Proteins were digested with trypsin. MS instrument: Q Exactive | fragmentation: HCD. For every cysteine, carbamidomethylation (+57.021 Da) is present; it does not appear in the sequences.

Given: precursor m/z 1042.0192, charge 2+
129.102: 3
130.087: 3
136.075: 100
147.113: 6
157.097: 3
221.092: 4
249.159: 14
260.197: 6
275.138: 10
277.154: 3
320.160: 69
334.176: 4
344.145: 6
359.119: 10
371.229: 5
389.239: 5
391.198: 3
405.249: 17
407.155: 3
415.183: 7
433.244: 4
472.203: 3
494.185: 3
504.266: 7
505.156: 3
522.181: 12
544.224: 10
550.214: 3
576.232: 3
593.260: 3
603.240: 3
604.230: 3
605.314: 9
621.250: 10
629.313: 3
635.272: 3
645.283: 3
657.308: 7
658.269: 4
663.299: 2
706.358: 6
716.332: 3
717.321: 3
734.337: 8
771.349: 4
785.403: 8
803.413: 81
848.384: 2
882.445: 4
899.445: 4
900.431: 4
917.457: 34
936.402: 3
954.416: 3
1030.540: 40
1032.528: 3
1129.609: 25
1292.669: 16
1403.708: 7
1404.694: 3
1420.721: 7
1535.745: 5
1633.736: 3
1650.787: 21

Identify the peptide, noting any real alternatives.
VGYIN(+0.98)DQYVLNPTTDELK (confidence 99%)

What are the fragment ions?
* 147.113 = y1
* 260.197 = y2
* 389.239 = y3
* 504.266 = y4
* 605.314 = y5
* 706.358 = y6
* 803.413 = y7
* 917.457 = y8
* 1030.540 = y9
* 1129.609 = y10
* 1292.669 = y11
* 1420.721 = y12
* 1535.745 = y13
* 1650.787 = y14
* 882.445 = y15(2+)
* 157.097 = b2
* 320.160 = b3
* 433.244 = b4
* 663.299 = b6
* 954.416 = b8
* 130.087 = y1-NH3
* 371.229 = y3-H2O
* 785.403 = y7-H2O
* 899.445 = y8-H2O
* 900.431 = y8-NH3
* 1403.708 = y12-NH3
* 645.283 = b6-H2O
* 936.402 = b8-H2O
* 129.102 = a2
* 405.249 = a4
* 221.092 = int GY
* 249.159 = int YI-CO
* 277.154 = int YI
* 334.176 = int GYI
* 344.145 = int IN(+0.98)D
* 359.119 = int N(+0.98)DQ
* 391.198 = int QYV
* 407.155 = int DQY
* 415.183 = int PTTD
* 472.203 = int IN(+0.98)DQ
* 522.181 = int N(+0.98)DQY
* 544.224 = int PTTDE
* 657.308 = int PTTDEL
* 136.075 = Imm-Y

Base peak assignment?
m/z 136.075 is labelled Imm-Y, which refers to the immonium ion of tyrosine.